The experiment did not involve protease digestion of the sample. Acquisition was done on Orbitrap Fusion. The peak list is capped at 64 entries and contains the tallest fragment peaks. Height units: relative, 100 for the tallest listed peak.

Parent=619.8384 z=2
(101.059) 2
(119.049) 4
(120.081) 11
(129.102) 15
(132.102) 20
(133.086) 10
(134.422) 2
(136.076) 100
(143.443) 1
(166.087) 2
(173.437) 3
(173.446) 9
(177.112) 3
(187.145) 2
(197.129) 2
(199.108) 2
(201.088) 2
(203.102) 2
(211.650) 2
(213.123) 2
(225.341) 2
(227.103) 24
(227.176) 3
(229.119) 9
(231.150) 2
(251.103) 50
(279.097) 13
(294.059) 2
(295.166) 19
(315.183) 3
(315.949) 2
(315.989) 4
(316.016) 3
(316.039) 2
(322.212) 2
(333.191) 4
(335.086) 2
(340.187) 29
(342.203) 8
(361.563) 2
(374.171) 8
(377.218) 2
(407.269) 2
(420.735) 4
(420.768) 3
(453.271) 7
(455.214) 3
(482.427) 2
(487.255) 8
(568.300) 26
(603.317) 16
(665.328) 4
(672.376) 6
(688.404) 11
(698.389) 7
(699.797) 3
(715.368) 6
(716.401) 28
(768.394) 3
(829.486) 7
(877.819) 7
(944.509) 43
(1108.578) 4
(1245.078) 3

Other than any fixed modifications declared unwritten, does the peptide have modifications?
No reportable modification.

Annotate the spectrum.
132.102 is y1; 295.166 is y2; 377.218 is b3; 603.317 is b5; 716.401 is b6; 829.486 is b7; 944.509 is b8; 213.123 is b2-17; 698.389 is b6-18; 688.404 is a6; 199.108 is int. PE-28; 227.103 is int. PE; 227.176 is int. II; 229.119 is int. ID; 251.103 is int. DY-28; 279.097 is int. DY; 340.187 is int. PEI; 342.203 is int. IID; 374.171 is int. FPE; 453.271 is int. PEII; 487.255 is int. FPEI; 568.300 is int. PEIID; 120.081 is imm(F); 136.076 is imm(Y)

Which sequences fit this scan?
KTFPEIIDYL (confidence 0.99)

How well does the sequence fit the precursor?
The theoretical m/z is 619.8370, which gives an error of +2.3 ppm.